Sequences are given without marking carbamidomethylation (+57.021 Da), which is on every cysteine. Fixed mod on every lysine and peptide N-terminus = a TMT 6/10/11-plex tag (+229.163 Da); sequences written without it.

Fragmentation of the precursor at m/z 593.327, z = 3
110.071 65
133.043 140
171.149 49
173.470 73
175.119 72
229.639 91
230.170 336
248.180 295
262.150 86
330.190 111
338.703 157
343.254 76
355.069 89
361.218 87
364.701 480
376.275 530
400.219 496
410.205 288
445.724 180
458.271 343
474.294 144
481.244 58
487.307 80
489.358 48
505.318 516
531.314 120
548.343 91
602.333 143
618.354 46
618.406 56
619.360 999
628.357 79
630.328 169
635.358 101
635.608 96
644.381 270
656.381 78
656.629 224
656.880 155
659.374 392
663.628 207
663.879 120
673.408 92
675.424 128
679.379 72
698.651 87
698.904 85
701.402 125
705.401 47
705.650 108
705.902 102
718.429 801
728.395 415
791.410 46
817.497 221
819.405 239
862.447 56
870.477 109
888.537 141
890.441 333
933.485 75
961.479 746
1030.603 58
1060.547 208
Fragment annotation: C(cam) immonium 133.043, intact tag 230.170, b1 343.254, y1 376.275, b2 474.294, y2-H2O 487.307, y2 505.318, b3 531.314, y3-NH3 602.333, y3 619.360, b4 659.374, y4-NH3 701.402, y4 718.429, a5 791.410, y5 817.497, b5 819.405, a6 862.447, y6 888.537, b6 890.441, a7 933.485, b7 961.479, b8 1060.547
Candidate sequences:
  LMGQCAAVVNEK, probability 0.99
Explained intensity: 52% | Cleavages seen: 11 of 11 | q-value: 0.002 | Observed mass: 1776.959 Da | Cleavage: one end was not made by the enzyme | Residues whose order the peaks leave open: none

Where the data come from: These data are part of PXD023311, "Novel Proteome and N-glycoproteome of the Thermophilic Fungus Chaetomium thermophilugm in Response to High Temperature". Sample origin: Thermochaetoides thermophila. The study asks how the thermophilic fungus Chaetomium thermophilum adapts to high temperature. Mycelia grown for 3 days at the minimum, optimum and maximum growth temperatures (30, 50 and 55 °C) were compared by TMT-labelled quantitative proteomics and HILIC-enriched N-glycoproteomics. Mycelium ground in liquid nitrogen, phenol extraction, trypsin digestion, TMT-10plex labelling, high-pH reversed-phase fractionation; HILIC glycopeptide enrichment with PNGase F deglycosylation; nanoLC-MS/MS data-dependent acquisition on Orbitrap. The digesting enzyme was trypsin. Fragmentation by HCD; spectra measured on Q Exactive Plus.